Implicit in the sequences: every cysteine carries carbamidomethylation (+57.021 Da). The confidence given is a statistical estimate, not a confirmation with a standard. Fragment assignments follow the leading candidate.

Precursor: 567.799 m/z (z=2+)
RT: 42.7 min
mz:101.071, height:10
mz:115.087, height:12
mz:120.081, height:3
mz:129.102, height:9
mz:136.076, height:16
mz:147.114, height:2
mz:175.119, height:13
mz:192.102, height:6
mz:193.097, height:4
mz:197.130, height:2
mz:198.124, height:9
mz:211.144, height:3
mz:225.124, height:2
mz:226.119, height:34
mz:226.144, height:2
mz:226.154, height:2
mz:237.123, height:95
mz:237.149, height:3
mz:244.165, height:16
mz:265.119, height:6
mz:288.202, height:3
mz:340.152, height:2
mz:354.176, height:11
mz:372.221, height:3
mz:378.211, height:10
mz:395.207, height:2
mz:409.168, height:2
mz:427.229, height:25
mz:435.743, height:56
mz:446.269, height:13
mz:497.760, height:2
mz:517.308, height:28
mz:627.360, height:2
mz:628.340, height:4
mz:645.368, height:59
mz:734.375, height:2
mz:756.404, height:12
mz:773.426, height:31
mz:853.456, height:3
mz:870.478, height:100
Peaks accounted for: 101.07 -> immonium Q, 136.08 -> immonium Y, 175.12 -> y1, 198.12 -> int PQ-CO, 226.12 -> int PQ, 237.12 -> a2, 265.12 -> b2, 288.20 -> y2, 354.18 -> int PQQ, 372.22 -> y3-NH3, 378.21 -> y7-H2O²⁺, 427.23 -> y8-NH3²⁺, 435.74 -> y8²⁺, 446.27 -> y4, 517.31 -> y5, 627.36 -> y6-H2O, 628.34 -> y6-NH3, 645.37 -> y6, 756.40 -> y7-NH3, 773.43 -> y7, 853.46 -> y8-NH3, 870.48 -> y8
Proposed sequence: TYPQQAGTIR
P(correct): 0.99
PTMs: none | Monoisotopic mass: 1133.5829 Da | Matched intensity: 87% | Cleavages seen: 7 of 9 | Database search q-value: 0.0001 | Stretches of unproven order: T1-Y2, G7-T8

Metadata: The proteins underwent trypsin digestion. The measurements were made on Q Exactive.